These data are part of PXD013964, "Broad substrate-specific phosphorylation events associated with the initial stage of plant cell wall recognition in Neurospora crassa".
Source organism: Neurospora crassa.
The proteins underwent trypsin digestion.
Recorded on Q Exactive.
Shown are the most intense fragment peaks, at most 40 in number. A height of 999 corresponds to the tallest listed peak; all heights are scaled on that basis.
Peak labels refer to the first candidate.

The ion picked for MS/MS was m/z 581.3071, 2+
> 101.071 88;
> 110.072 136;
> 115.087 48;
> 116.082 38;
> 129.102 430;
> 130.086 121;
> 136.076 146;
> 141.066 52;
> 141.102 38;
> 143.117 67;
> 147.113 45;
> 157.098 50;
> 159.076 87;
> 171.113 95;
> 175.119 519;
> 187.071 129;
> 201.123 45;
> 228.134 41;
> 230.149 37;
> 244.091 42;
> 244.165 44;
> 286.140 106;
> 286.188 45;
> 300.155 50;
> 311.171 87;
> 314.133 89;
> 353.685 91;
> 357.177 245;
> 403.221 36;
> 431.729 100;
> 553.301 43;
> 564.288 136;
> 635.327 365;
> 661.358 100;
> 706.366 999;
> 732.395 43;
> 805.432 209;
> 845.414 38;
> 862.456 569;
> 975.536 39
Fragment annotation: 175.119 is y1 +R, 564.288 is y4 +C[Carbamidomethyl]TK, 635.327 is y5 +A, 706.366 is y6 +A, 353.685 is y6++, 805.432 is y7 +V, 403.221 is y7++, 862.456 is y8 +G, 431.729 is y8++, 975.536 is y9 +L, 187.071 is b2 +AD, 300.155 is b3 +L, 357.177 is b4 +G, 286.188 is y2-NH3, 159.076 is a2, 129.102 is int GV-CO, 143.117 is int LG-CO, 157.098 is int GV, 171.113 is int LG, 228.134 is int GVA, 230.149 is int TK, 286.140 is int DLG
Top hit: ADLGVAAC[Carbamidomethyl]TKR
Match probability: 99%
Mods: carbamidomethylation on C8; Calculated monoisotopic mass: 1160.5972 Da; Intensity explained: 78%; Bonds covered: 7 of 10; Organism: Neurospora crassa; Neutral mass: 1160.600 Da; Stretches of unproven order: A1-D2, C8-K10